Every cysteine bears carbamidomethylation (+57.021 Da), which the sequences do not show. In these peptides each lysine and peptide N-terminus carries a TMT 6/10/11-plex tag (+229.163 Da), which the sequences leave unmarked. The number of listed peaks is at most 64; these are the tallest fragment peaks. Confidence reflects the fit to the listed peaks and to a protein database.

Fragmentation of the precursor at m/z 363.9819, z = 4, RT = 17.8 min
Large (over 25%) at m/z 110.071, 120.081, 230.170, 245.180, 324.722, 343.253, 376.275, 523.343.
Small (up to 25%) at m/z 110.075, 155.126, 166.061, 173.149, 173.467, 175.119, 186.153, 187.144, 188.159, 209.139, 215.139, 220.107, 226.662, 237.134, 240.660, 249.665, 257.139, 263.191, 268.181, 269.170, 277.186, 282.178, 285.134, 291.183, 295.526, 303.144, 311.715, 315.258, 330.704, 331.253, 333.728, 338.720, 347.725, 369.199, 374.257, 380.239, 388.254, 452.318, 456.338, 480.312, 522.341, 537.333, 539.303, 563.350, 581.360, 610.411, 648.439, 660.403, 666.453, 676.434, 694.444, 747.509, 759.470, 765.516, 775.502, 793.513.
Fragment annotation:
  376.275 y1 +K
  523.343 y2 +F
  660.403 y3 +H
  330.704 y3++
  759.470 y4 +V
  380.239 y4++
  343.253 b1 +L
  480.312 b2 +H
  240.660 b2++
  581.360 b3 +T
  291.183 b3++
  694.444 b4 +L
  347.725 b4++
  793.513 b5 +V
  563.350 b3-H2O
  282.178 b3-H2O++
  676.434 b4-H2O
  338.720 b4-H2O++
  775.502 b5-H2O
  388.254 b5-H2O++
  315.258 a1
  452.318 a2
  666.453 a4
  765.516 a5
  187.144 int(TL-CO)
  209.139 int(VH-CO)
  215.139 int(TL)
  237.134 int(VH)
  257.139 int(HF-CO)
  285.134 int(HF)
  110.071 imm. H
  120.081 imm. F
  230.170 tag ion
Call: LHTLVHFK
How sure: 99%
Elemental formula: C64[13C]8H115N15[15N]2O14 | Theoretical neutral mass: 1451.9018 Da | Precursor error: -2.3 ppm | Source protein: Fatty acid synthase subunit beta (CTHT_0037750, G0S867) | Protein positions: 1495-1502 | Observed mass: 1451.898 Da

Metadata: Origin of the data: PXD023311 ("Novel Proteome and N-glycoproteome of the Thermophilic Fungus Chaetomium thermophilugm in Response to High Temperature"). Organism: Thermochaetoides thermophila. Conditions of this sample: strain: CGMCC 3.17990; material: mycelium; medium: CCM medium; time: 3 days growth; temperature: 30, 50 and 55 °C mixed in one TMT set; fraction: 18. Proteolytic enzyme: trypsin. Peptides were fragmented with HCD and the spectra were recorded on Q Exactive Plus.